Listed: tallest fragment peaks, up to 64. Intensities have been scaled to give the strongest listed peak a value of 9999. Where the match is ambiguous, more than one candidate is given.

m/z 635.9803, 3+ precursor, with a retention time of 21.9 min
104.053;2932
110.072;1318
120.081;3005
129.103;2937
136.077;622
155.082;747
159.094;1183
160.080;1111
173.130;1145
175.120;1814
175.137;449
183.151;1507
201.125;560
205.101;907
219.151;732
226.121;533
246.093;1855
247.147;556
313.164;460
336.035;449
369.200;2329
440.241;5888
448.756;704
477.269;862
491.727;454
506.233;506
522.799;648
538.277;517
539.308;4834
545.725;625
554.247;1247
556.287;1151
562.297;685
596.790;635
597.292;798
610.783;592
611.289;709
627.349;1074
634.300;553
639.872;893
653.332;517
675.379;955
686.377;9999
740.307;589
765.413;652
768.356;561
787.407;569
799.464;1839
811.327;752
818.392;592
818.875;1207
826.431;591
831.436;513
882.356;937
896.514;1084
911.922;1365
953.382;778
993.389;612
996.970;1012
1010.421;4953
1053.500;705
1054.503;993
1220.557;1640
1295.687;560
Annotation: y6 686.377, y4 440.241, b10 1010.421, y5 539.308, F immonium 120.081, M immonium 104.053, y3 369.200, b2 246.093, y7 799.464, y1 175.120, b12 1220.557, H immonium 110.072, b11++ 554.247, y8 896.514, b8 882.356, y9++ 477.269, b7 811.327, internal GP 155.082, internal FV-CO 219.151, b12++ iso1 611.289, y8++ 448.756, y15++ 765.413, b11-NH3++ 545.725, b10-NH3 993.389, b12++ 610.783, y13 1295.687, internal FV 247.147, internal AGP 226.121
Sequences that fit:
#1 MNMPHEAAAGPIFVAGHR (prob. 0.99)
Monoisotopic mass: 1904.9138 Da
Error: +2.8 ppm
Backbone bonds with an ion: 13 of 17
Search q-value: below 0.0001
Measured neutral mass: 1904.919 Da
Order not shown by the fragments: M1-N2, P4-H5, E6-A7, G16-H17

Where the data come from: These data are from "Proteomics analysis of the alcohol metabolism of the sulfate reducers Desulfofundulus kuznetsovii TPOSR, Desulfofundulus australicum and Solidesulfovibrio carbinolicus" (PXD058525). Conditions of this sample: material: cells; genotype: wild type; treatment: electron donor: ethanol; dose: 20 mM; medium: sulfate basal medium with cobalt and vitamin B12; time: mid-exponential phase. Proteolysis was carried out with trypsin. The instrument in this experiment was Orbitrap Exploris 480; ions were fragmented by HCD.